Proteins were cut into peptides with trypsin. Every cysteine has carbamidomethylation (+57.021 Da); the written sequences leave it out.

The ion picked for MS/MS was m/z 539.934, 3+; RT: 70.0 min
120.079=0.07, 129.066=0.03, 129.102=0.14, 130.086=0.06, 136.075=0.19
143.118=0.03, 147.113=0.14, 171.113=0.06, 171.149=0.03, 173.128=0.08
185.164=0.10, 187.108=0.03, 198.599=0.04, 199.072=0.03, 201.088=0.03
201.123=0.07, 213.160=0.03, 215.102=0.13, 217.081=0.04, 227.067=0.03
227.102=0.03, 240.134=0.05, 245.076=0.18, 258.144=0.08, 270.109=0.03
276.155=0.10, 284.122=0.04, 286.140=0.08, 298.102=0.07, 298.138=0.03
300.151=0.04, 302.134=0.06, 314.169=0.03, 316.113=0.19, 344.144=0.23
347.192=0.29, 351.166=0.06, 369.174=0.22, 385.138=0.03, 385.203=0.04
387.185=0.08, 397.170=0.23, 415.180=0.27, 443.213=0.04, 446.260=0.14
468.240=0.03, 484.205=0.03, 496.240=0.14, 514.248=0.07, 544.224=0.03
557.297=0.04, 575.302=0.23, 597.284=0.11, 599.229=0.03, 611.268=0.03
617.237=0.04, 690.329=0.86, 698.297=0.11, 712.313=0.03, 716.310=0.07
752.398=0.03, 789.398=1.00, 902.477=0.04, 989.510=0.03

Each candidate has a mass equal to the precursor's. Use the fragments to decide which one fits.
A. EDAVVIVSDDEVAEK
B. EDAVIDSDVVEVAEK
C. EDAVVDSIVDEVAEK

Choose C, EDAVVDSIVDEVAEK. Matched b and y fragment ions: 11 for A, 8 for B and 14 for C.

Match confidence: 0.99
Marked peaks: 789.40 is y7; 690.33 is y6; 347.19 is y3; 415.18 is b4; 575.30 is y5; 397.17 is b4-H2O; 344.14 is int. VDE; 316.11 is b3; 245.08 is b2; 496.24 is b5-H2O; 446.26 is y4; 129.10 is y1-H2O; 147.11 is y1; 215.10 is int. VD; 698.30 is b7-H2O; 276.16 is y2; 185.16 is int. IV-CO; 258.14 is y2-H2O; 387.19 is a4; 173.13 is int. SI-CO; 286.14 is int. DAV; 514.25 is b5; 716.31 is b7; 298.10 is b3-H2O; 201.12 is int. SI; 171.11 is int. AV; 130.09 is y1-NH3; 302.13 is int. VDS; 217.08 is a2; 902.48 is y8; 443.21 is int. VDEV; 557.30 is y5-H2O; 284.12 is int. VDS-H2O; 187.11 is int. VD-CO; 213.16 is int. IV; 989.51 is y9; 143.12 is int. AV-CO; 227.07 is b2-H2O; 201.09 is int. AE; 314.17 is int. VVD; 611.27 is b6-H2O